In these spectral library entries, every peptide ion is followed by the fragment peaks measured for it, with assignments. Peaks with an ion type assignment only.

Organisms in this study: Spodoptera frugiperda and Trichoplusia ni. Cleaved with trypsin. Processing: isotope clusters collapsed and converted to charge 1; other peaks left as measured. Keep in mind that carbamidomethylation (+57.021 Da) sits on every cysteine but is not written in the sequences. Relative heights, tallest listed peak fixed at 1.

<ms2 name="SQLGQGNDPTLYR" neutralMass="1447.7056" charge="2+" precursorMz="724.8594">
<mass_to_charge>175.120 213.087 216.098 329.183 338.186 649.369 935.459 1120.542 1233.623</mass_to_charge>
<int>0.14 0.03 0.63 0.07 0.05 1.00 0.42 0.90 0.47</int>
<annotation>"y1" "int DP" "b2" "b3" "y2" "y5" "y8" "y10" "y11"</annotation>
</ms2>
Probability correct: 0.99

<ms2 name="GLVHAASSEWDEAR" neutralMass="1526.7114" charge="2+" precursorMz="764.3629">
<mass_to_charge>175.119 181.109 209.103 237.135 246.155 379.246 407.241 450.285 478.276 676.307 979.412 1050.451 1121.491 1258.551</mass_to_charge>
<int>0.14 0.04 0.12 0.04 0.10 0.11 0.14 0.13 0.13 0.06 0.35 0.85 1.00 0.34</int>
<annotation>"y1" "int HA-28" "int HA" "int VH" "y2" "a4" "b4" "a5" "b5" "y5" "y8" "y9" "y10" "y11"</annotation>
</ms2>
Probability correct: 0.99